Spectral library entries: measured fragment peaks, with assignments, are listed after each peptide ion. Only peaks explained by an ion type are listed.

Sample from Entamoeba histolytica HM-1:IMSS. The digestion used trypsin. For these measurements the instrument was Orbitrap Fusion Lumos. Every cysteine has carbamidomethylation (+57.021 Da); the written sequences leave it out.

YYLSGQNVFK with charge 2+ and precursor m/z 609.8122
1) 129.102:180 "y1-H2O"
2) 130.086:93 "y1-NH3"
3) 136.076:999 "immonium Y"
4) 147.113:154 "y1"
5) 173.129:44 "internal LS-CO"
6) 201.124:53 "internal LS"
7) 247.144:39 "internal VF"
8) 273.119:32 "internal SGQ"
9) 294.181:86 "y2"
10) 299.139:608 "a2"
11) 327.134:188 "b2"
12) 387.162:33 "internal SGQN"
13) 507.293:38 "y4"
14) 692.373:89 "y6"
15) 779.404:319 "y7"
16) 875.466:30 "y8-NH3"
17) 892.488:315 "y8"
18) 1055.555:55 "y9"
Confidence: firm, 99%

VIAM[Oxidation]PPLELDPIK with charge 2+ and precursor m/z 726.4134
1) 183.149:60 "internal PL-CO"
2) 185.165:364 "a2"
3) 211.144:61 "internal PL"
4) 213.160:302 "b2"
5) 219.080:159 "internal AM[Oxidation]"
6) 245.095:84 "internal M[Oxidation]P"
7) 284.197:426 "b3"
8) 332.164:50 "internal IAM[Oxidation]"
9) 339.239:30 "y3-H2O"
10) 357.250:212 "y3"
11) 367.234:31 "b4-CH4SO"
12) 431.233:107 "b4"
13) 437.243:53 "internal PPLE"
14) 462.774:55 "y8++"
15) 472.279:41 "y4"
16) 511.300:333 "y9++"
17) 550.325:35 "internal PPLEL"
18) 568.296:41 "internal PLELD"
19) 585.364:45 "y5"
20) 665.350:500 "internal PPLELD"
21) 694.415:54 "precursor-CH4SO++"
22) 714.405:34 "y6"
23) 827.487:32 "y7"
24) 924.541:163 "y8"
25) 1003.583:33 "y9-H2O"
26) 1021.592:999 "y9"
27) 1031.584:51 "b10-CH4SO"
28) 1104.626:31 "y10-CH4SO"
29) 1175.668:95 "y11-CH4SO"
30) 1239.663:73 "y11"
Confidence: firm, 99%

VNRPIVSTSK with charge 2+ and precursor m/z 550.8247
1) 129.102:999 "y1-H2O"
2) 130.086:512 "y1-NH3"
3) 147.113:902 "y1"
4) 161.092:69 "internal ST-CO"
5) 171.076:99 "internal ST-H2O"
6) 189.087:78 "internal ST"
7) 214.119:66 "b2"
8) 216.134:289 "y2-H2O"
9) 234.145:776 "y2"
10) 335.192:239 "y3"
11) 342.224:85 "a3"
12) 370.219:365 "b3"
13) 374.726:95 "b7-H2O++"
14) 422.224:321 "y4"
15) 492.772:68 "y9-NH3++"
16) 501.295:68 "y9++"
17) 521.293:135 "y5"
18) 541.818:260 "precursor-H2O++"
19) 580.357:403 "b5"
20) 651.430:347 "a6"
21) 679.423:618 "b6"
22) 731.430:312 "y7"
23) 738.465:94 "a7"
24) 748.444:225 "b7-H2O"
25) 766.455:365 "b7"
26) 839.508:401 "a8"
27) 849.493:289 "b8-H2O"
28) 867.501:523 "b8"
29) 870.508:68 "y8-NH3"
30) 926.536:356 "a9"
31) 936.526:178 "b9-H2O"
32) 954.534:374 "b9"
Confidence: firm, 99%